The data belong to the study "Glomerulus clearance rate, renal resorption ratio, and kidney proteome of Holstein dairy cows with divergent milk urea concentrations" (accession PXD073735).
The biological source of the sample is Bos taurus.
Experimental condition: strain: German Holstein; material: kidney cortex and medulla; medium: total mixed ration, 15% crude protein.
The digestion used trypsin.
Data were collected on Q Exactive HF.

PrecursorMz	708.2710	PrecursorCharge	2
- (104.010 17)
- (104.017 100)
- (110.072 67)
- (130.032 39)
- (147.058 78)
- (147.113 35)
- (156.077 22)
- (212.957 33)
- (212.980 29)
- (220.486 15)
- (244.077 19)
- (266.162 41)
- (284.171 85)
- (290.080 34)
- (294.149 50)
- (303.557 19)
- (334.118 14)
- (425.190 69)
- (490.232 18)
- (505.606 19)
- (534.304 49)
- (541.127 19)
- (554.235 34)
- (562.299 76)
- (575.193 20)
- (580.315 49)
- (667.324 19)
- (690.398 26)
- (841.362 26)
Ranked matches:
- C[+71.0371]DNGNC[+71.0371]IEMM[+15.9949]K | 75%
- C[+71.0371]DNGNC[+71.0371]IEM[+15.9949]MK | 15%
Source protein: Low-density lipoprotein receptor-related protein 2 (LRP2, F1N6H1)
Fragment annotation, taking the likeliest candidate:
  147.113 y1
  294.149 y2
  425.190 y3
  554.235 y4
  667.324 y5
  841.362 y6
  290.080 b2
  575.193 b5
  490.232 y4-CH4SO
  147.058 a1